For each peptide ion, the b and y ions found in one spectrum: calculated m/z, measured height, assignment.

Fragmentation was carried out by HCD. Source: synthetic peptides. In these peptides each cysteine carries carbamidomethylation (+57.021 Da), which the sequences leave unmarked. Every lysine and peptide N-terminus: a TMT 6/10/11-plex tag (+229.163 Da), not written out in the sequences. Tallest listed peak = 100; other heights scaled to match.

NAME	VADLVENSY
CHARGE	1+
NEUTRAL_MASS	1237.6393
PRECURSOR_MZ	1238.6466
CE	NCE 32
mass;rel_int;annotation
1057.573;10.0;b8
970.541;20.0;b7
856.498;37.0;b6
727.455;51.0;b5
628.387;64.0;b4
515.303;100.0;b3
400.276;13.0;b2
329.239;19.0;b1

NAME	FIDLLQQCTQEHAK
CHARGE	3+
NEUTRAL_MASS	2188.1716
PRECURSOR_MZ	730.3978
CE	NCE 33
mass;rel_int;annotation
1605.814;7.0;b11
1476.772;3.0;b10
1348.713;7.0;b9
1247.666;8.0;b8
1230.610;4.0;y8
1102.551;22.0;y7
1087.635;25.0;b7
959.576;58.0;b6
942.521;25.0;y6
907.459;9.0;b13++
871.940;12.0;b12++
850.435;4.0;y12++
841.473;20.0;y5
831.518;100.0;b5
792.922;10.0;y11++
736.380;7.0;y10++
718.434;100.0;b4
713.414;43.0;y4
679.838;6.0;y9++
615.809;7.0;y8++
605.350;76.0;b3
584.372;85.0;y3
551.779;17.0;y7++
490.323;13.0;b2
471.764;16.0;y6++
447.313;98.0;y2
421.240;8.0;y5++
377.239;15.0;b1
376.276;65.0;y1
357.211;3.0;y4++
292.690;43.0;y3++

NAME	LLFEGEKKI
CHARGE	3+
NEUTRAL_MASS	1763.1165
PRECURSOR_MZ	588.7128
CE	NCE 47
mass;rel_int;annotation
1308.793;4.0;y7
1161.724;3.0;y6
1032.682;5.0;y5
918.513;9.0;b6
789.471;9.0;b5
732.449;16.0;b4
711.442;8.0;y8++
654.900;14.0;y7++
603.407;23.0;b3
581.366;6.0;y6++
516.845;10.0;y5++
489.360;25.0;y2
456.338;55.0;b2
423.812;6.0;y3++
343.254;100.0;b1

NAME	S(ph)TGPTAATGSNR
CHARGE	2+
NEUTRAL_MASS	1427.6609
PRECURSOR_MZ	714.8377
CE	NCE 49
mass;rel_int;annotation
931.459;21.0;y10
874.438;9.0;y9
777.385;14.0;y8
676.337;20.0;y7
605.300;17.0;y6
555.238;12.0;b3
534.263;21.0;y5
433.215;20.0;y4
397.169;17.0;b1
376.194;10.0;y3
289.162;16.0;y2
175.119;100.0;y1

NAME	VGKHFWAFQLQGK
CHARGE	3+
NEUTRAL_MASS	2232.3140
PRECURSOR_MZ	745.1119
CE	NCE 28
mass;rel_int;annotation
1206.683;8.1;y8
1020.604;16.2;y7
953.049;8.1;y12++
949.567;24.3;y6
901.019;24.3;b11++
880.577;5.4;b4
836.990;37.8;b10++
802.498;27.0;y5
780.448;100.0;b9++
745.909;100.0;y10++
716.419;75.7;b8++
674.440;59.5;y4
642.885;94.6;b7++
607.366;78.4;b6++
561.356;72.9;y3
514.326;70.3;b5++
440.792;37.8;b4++
433.297;64.8;y2
376.276;37.8;y1
372.263;8.1;b3++
329.239;13.5;b1
281.182;2.7;y3++

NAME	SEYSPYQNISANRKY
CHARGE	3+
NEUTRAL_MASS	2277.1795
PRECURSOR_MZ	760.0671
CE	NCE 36
mass;rel_int;annotation
1198.558;12.5;b8
1084.515;12.5;b7
1080.636;6.2;y7
981.500;12.5;y14++
967.552;25.0;y6
956.456;25.0;b6
916.978;18.8;y13++
835.447;25.0;y12++
791.931;56.2;y11++
696.340;100.0;b4
609.308;43.8;b3
539.339;25.0;y2
484.280;12.5;y6++
446.245;50.0;b2
317.202;18.8;b1

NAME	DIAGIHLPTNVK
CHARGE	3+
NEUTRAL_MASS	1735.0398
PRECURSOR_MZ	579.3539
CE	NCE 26
mass;rel_int;annotation
949.567;7.0;b7
900.572;3.0;y6
836.483;8.0;b6
787.488;57.0;y5
699.424;15.0;b5
690.435;4.0;y4
680.893;2.0;b11++
631.359;2.0;b10++
589.387;5.0;y3
586.340;2.0;b4
574.337;4.0;b9++
523.813;1.0;b8++
519.319;3.0;y7++
475.287;58.0;b7++
450.789;11.0;y6++
418.745;100.0;b6++
394.247;30.0;y5++
376.276;6.0;y1